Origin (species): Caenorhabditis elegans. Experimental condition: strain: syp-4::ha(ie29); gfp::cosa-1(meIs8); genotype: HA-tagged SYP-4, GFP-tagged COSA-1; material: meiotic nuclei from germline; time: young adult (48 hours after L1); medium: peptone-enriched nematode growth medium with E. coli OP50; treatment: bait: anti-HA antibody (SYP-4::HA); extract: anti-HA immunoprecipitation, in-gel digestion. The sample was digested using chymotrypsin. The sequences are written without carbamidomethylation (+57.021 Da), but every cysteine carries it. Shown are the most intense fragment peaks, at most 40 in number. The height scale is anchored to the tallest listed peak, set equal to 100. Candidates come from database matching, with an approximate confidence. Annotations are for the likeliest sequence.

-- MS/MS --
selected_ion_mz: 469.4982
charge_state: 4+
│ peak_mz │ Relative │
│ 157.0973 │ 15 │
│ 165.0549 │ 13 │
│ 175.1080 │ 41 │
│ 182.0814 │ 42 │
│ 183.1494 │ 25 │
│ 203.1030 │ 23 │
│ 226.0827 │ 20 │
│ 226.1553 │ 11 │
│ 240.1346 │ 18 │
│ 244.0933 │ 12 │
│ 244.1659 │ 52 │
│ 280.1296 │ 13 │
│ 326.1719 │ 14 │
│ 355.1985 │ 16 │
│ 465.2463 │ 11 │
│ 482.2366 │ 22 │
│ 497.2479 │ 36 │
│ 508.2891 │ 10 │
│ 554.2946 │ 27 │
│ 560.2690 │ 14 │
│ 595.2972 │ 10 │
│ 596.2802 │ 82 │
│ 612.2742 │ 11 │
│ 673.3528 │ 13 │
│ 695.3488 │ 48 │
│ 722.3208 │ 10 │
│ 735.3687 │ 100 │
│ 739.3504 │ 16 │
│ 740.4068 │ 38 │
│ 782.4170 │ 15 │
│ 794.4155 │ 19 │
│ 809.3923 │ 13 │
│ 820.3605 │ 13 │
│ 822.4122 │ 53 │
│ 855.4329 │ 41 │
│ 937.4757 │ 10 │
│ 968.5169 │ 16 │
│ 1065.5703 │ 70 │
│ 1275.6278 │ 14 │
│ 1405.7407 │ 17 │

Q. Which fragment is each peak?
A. y2 = 244.1659 | y6 = 740.4068 | y7 = 855.4329 | y8 = 968.5169 | y9 = 1065.5703 | b5 = 560.2690 | b6 = 673.3528 | y2-H2O = 226.1553 | y3-H2O = 355.1985 | p-NH3++++ = 465.2463 | internal PID = 326.1719 | internal NRPE = 497.2479 | internal KEIH = 508.2891

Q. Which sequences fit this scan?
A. SSQKEIHPIDNRPEPK (confidence 0.99)

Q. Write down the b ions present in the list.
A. b5 and b6.

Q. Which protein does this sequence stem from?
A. Ribosome biogenesis protein BOP1 homolog (Y48B6A.1, Q9U2A9), residues 154 to 169.

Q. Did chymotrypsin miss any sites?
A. Missed sites: 0.

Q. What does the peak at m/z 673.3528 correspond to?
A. For m/z 673.3528, the assignment is b6: the first 6 residues (SSQKEI), charge 1+.